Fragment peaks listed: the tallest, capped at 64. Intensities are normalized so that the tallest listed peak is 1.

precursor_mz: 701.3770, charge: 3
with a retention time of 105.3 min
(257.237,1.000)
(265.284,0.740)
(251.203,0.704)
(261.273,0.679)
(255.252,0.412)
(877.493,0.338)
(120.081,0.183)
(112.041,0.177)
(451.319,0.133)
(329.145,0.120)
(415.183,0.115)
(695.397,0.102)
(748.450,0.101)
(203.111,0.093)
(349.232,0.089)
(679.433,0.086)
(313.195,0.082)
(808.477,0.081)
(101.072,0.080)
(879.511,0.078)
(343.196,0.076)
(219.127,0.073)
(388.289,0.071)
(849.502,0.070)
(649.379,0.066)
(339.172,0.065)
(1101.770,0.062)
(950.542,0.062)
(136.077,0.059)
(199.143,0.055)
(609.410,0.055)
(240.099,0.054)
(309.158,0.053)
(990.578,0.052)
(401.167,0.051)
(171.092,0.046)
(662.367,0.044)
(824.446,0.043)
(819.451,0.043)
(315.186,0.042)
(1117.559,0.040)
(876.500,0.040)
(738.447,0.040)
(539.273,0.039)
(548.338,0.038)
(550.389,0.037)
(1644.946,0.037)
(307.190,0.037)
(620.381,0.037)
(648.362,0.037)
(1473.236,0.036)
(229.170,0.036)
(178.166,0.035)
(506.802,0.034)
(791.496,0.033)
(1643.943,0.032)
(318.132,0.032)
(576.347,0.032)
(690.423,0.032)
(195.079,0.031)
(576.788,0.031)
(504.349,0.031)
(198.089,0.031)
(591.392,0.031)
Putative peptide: [Acetyl]-SQAEFDK[TMTpro]AAEEVK[TMTpro]
Chance of being right: 90%
Molecular formula: C80[13C]14H150N18[15N]4O31 | Monoisotopic mass: 2101.1188 Da | Bonds covered: 8 of 12 | Order not shown by the fragments: S1-A3, F5-K7
Peaks accounted for: y_1 +K[TMTpro] at 451.32, y_2 +V at 550.39, y_3 +E at 679.43, y_4 +E at 808.48, y_5 +A at 879.51, y_6 +A at 950.54, y_9 +FDK[TMTpro] at 1644.95, b_3 +[Acetyl]-SQA at 329.15, b_7++ at 576.79, b_2-H2O at 240.10, Imm-Q at 101.07, Imm-F at 120.08

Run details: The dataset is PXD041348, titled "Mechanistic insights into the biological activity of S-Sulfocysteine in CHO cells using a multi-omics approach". The biological source of the sample is Cricetulus griseus. Conditions of this sample: run type: fraction series; strain: CHO-K1 GS; material: cells; extract: tryptic peptides, high pH reversed-phase fraction; fraction: fraction 1. Cleavage enzyme: trypsin. MS used: timsTOF Pro.